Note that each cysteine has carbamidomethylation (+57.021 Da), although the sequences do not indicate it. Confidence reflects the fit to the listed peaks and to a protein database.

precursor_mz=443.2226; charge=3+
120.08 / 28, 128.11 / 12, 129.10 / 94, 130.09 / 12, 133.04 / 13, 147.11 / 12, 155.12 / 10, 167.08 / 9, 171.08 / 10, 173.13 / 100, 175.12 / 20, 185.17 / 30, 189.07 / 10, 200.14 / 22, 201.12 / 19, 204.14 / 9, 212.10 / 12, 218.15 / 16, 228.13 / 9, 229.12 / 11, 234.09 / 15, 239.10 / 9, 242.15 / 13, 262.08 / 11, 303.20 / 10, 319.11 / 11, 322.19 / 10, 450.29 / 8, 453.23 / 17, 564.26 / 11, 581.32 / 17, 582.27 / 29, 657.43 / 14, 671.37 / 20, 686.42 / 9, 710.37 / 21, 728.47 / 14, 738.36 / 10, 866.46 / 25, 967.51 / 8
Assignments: no ion series assigned
First choice: no confident match

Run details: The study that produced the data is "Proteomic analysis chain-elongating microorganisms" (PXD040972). Sample details: organism: Clostridium kluyveri-dominated enrichment culture; material: cell pellet; medium: mineral medium. The proteins had been digested by trypsin. For these measurements the instrument was Q Exactive and fragmentation was done by HCD.